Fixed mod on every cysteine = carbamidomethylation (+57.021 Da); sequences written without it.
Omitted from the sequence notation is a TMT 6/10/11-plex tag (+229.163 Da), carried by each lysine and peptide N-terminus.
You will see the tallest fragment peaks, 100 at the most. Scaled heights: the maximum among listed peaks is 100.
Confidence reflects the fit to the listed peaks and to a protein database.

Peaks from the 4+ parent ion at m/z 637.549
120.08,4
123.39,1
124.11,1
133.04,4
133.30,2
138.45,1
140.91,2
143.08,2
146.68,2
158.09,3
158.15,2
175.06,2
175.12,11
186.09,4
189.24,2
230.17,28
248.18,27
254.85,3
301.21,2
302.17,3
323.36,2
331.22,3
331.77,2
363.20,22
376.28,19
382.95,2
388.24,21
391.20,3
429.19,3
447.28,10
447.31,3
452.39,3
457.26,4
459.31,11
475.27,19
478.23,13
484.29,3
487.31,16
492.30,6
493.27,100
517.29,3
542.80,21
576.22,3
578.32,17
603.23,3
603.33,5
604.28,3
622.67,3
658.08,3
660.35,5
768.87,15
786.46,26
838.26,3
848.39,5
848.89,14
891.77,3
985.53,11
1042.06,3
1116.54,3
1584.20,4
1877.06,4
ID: TGSQGQCTQVRVEFM[+15.9949]DDTSR
Probability: 0.90
Molecular formula: C99[13C]4H168N31[15N]O39S2
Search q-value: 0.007
Species: Homo sapiens
Precursor neutral mass: 2546.167 Da
Order not shown by the fragments: Q6-D16, T18-S19
Explained peaks: {"120.08": "imm F", "133.04": "imm C(cam)", "158.09": "y1-NH3", "175.12": "y1", "230.17": "intact tag", "331.22": "b1", "363.20": "y3", "388.24": "b2", "447.28": "a3", "457.26": "b3-H2O", "475.27": "b3", "478.23": "y4", "484.29": "VRVE internal", "603.33": "b4", "660.35": "b5"}

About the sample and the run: The sample originates from Homo sapiens. Conditions of this sample: material: lung tissue; clinical group: never-smoker lung adenocarcinoma without EGFR or ALK alteration; extract: tryptic peptides, high-pH reversed-phase fraction, global proteome; fraction: 16. Protease used: trypsin. The peptide ions were fragmented by HCD; the mass spectrometer was Q Exactive.